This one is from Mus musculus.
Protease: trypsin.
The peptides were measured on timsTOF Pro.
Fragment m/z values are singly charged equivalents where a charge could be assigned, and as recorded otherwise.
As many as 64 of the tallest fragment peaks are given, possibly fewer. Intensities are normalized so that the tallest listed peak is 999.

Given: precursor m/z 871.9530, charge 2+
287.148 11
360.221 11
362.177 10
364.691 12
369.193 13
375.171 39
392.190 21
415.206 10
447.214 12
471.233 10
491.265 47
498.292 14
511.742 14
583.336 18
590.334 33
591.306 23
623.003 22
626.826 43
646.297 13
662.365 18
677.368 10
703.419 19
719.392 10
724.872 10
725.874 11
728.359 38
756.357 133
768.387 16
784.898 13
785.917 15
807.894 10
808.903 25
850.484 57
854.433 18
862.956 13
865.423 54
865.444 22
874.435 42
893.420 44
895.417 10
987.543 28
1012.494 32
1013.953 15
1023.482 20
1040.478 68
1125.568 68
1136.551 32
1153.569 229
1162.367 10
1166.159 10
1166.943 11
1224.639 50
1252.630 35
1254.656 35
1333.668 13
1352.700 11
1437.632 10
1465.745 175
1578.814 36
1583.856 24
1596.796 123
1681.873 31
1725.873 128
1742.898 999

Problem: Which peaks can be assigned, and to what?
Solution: 392.190 y(3) +NMK, 491.265 y(4) +V, 590.334 y(5) +V, 703.419 y(6) +L, 850.484 y(7) +F, 987.543 y(8) +H, 756.357 b(5), 893.420 b(6) +H, 447.214 b(6)^2, 1040.478 b(7) +F, 1153.569 b(8) +L, 1252.630 b(9) +V, 626.826 b(9)^2, 1465.745 b(11) +VN, 1596.796 b(12) +M, 375.171 y(3)-NH3, 1578.814 y(12)-NH3, 287.148 b(2)-NH3, 415.206 b(3)-H2O, 511.742 b(7)-H2O^2, 1136.551 b(8)-NH3, 724.872 b(11)-NH3^2, 728.359 a(5), 865.423 a(6), 1012.494 a(7), 1125.568 a(8), 1224.639 a(9), 862.956 precursor-H2O^2, 1742.898 precursor

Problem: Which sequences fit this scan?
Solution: {"FREWHHFLVVNMK": 0.99}

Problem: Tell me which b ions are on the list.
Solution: b5, b6, b7, b8, b9, b11 and b12.

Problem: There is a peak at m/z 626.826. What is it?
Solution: m/z 626.826 represents b(9)^2, namely the first 9 residues (FREWHHFLV), charge 2+.

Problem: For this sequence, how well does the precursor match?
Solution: By calculation the m/z is 871.9510, which means an error of +2.3 ppm.